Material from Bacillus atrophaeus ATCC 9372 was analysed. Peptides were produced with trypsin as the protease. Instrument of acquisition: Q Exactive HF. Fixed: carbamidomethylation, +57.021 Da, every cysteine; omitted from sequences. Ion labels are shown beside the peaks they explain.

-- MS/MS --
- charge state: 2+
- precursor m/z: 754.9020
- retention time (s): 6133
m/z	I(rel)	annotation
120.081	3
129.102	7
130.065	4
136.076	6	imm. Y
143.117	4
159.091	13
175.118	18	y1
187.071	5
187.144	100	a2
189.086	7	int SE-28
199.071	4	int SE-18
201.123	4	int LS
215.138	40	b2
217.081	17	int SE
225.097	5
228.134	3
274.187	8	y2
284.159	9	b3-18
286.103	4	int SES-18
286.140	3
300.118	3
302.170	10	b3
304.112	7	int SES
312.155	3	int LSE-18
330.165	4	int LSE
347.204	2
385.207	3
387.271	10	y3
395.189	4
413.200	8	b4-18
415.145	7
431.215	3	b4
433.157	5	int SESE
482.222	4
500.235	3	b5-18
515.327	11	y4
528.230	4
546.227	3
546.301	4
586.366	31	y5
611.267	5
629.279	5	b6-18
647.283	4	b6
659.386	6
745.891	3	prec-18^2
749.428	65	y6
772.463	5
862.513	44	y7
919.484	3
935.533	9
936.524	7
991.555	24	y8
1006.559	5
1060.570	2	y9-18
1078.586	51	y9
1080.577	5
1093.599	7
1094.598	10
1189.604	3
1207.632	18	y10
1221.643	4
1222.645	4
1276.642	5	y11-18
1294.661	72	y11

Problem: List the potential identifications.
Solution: TLSESEIYAQLVR (confident)
Apparently also in the isolation window: DAVQSAYLLAQATR (2+, m/z 753.90): b2 187.071, b3 286.140, y3 347.204, y5 546.301, y6 659.386, y7 772.463, y8 935.533, y9 1006.559, y10 1093.599